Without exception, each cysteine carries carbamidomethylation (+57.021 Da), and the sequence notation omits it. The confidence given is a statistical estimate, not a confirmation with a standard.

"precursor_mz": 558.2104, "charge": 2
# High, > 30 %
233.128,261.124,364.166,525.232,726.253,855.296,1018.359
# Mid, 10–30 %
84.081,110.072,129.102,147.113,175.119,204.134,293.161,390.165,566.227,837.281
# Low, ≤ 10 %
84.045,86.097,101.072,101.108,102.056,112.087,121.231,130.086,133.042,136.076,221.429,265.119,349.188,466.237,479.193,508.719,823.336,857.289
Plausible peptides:
* PYECSDCGK - moderate, 75%
* PYECSN(deam)CGK - very low, 15%
Peak assignments (best match):
84.05: imm(E-H2O)
84.08: imm(K-NH3)
101.11: imm(K)
102.06: imm(E)
129.10: y1-H2O
130.09: y1-NH3
133.04: imm(C(cam))
136.08: imm(Y)
147.11: y1
204.13: y2
233.13: a2
261.12: b2
364.17: y3
390.17: b3
479.19: y4
566.23: y5
726.25: y6
837.28: y7-H2O
855.30: y7
1018.36: y8

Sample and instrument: Species of origin: Homo sapiens. Conditions of this sample: strain: U2OS; extract: His10-SUMO-2 conjugate purification (denaturing). Proteins were digested with trypsin. The fragments were produced by HCD.